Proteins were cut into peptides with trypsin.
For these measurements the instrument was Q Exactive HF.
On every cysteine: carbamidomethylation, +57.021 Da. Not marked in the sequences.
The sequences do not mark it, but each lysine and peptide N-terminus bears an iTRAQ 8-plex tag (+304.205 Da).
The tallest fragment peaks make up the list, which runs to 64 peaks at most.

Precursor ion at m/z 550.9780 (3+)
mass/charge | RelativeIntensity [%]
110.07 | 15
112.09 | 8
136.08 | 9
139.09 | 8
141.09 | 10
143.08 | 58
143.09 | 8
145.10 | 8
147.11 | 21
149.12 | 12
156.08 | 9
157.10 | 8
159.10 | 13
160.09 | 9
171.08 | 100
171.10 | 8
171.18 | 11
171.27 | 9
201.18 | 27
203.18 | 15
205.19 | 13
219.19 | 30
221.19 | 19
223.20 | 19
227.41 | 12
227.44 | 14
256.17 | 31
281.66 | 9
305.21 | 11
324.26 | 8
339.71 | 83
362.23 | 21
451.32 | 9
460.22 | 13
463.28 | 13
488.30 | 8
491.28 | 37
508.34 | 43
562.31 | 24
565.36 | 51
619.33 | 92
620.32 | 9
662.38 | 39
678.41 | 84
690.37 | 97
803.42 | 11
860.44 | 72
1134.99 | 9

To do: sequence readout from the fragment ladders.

At charge 3+, a precursor m/z of 550.9780 gives a neutral mass of 1649.912 Da.

Beginning at water plus a proton (19.018), read the y ions from the C-terminus:
y1 451.32: +432.30 = K(+304.21)
y2 508.34: +57.02 = G
y3 565.36: +57.02 = G
y4 678.41: +113.05 = P(+15.99)
MH+ exceeds the last y ion by 972.51, corresponding to an unresolved gap

The b ladder begins at 1.007 (a proton) and is read from the N-terminus:
b1 362.23: +361.22 = G with the terminal +304.21
b2 491.28: +129.05 = E
b3 562.31: +71.03 = A
b4 619.33: +57.02 = G
b5 690.37: +71.04 = A
b6 803.42: +113.05 = P(+15.99)
b7 860.44: +57.02 = G

Across the two ladders, b 860.44 to the complement of y 678.41: 113.08 = L/I

Match: GEAGAP[+15.9949]GIP[+15.9949]GGK, calculated mass 1649.920 Da. The masses do not tell L from I, so that choice is not read from the ladders.

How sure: 90%
Ions assigned: 451.32 y1 | 508.34 y2 | 565.36 y3 | 678.41 y4 | 339.71 y4(2+) | 362.23 b1 | 491.28 b2 | 562.31 b3 | 619.33 b4 | 690.37 b5 | 803.42 b6 | 860.44 b7 | 463.28 a2 | 662.38 a5 | 143.08 internal-P[+15.9949]G-CO | 171.08 internal-P[+15.9949]G | 305.21 tag ion